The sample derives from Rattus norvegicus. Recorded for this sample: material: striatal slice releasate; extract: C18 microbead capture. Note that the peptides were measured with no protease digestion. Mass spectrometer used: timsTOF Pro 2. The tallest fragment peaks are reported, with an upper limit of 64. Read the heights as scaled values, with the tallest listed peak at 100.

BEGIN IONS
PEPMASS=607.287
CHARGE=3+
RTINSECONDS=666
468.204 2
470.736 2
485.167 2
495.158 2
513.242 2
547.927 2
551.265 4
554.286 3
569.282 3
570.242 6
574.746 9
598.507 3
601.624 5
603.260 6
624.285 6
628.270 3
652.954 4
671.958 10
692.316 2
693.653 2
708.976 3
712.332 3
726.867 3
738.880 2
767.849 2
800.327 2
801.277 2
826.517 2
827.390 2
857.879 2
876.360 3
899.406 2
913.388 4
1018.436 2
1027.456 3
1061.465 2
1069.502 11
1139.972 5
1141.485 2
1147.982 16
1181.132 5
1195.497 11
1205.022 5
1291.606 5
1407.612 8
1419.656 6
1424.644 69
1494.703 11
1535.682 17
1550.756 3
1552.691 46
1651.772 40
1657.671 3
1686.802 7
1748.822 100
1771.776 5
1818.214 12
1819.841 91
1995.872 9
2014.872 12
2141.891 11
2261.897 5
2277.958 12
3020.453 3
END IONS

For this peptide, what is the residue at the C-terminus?
D, that is, aspartate.

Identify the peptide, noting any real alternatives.
APVQPEEERRPYPHD
Probability correct: 99%

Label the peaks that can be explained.
y7^2 at 470.736 | y13^3 at 551.265 | prec-NH3^3 at 601.624 | y5 at 628.270 | b12^2 at 726.867 | y12-H2O^2 at 767.849 | y8 at 1069.502 | y11-NH3 at 1407.612 | y11 at 1424.644 | y12-NH3 at 1535.682 | y12 at 1552.691 | y13 at 1651.772 | b14 at 1686.802 | y14 at 1748.822 | prec at 1819.841